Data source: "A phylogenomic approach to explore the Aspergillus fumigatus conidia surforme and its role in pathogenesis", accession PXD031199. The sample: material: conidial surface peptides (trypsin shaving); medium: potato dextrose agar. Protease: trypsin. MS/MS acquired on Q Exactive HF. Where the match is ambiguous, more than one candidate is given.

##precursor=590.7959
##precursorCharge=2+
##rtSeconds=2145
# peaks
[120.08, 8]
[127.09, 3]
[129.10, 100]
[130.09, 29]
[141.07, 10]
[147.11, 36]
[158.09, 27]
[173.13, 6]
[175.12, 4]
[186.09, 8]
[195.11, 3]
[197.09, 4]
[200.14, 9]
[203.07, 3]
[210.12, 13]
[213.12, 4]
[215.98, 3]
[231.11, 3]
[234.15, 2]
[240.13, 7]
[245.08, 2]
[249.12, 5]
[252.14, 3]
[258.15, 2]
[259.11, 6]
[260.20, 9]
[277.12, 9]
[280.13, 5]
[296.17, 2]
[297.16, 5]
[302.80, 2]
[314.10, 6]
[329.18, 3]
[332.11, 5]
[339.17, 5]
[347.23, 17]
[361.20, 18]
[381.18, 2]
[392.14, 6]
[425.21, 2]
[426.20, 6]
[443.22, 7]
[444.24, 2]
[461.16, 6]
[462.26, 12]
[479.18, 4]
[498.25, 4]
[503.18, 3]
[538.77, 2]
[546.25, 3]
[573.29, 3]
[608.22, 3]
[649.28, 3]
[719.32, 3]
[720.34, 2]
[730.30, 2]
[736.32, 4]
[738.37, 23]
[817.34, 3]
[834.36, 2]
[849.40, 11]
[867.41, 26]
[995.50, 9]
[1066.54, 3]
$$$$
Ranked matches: {"NAKEFEDSIK": "99%"}
PTMs: none
Molecular formula: C51H81N13O19
Share of listed intensity explained: 78%
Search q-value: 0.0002
Stretches of unproven order: F5-E6
Peak annotations: {"immonium F": 120.08, "y1-H2O+": 129.10, "y1-NH3+": 130.09, "y1+": 147.11, "a2+": 158.09, "b2+": 186.09, "int. AK": 200.14, "int. DS": 203.07, "int. KE-H2O": 240.13, "int. ED": 245.08, "int. EF-CO": 249.12, "int. KE": 258.15, "int. EF-H2O": 259.11, "y2+": 260.20, "int. EF": 277.12, "b3-H2O+": 296.17, "b3-NH3+": 297.16, "int. EDS-H2O": 314.10, "int. AKE": 329.18, "int. EDS": 332.11, "y3+": 347.23, "int. FED": 392.14, "b4-H2O+": 425.21, "b4-NH3+": 426.20, "b4+": 443.22, "y4-H2O+": 444.24, "y4+": 462.26, "int. FEDS": 479.18, "y8++": 498.25, "y5-H2O+": 573.29, "y6+": 738.37, "b7-NH3+": 817.34, "b7+": 834.36, "y7-H2O+": 849.40, "y7+": 867.41, "y8+": 995.50, "y9+": 1066.54}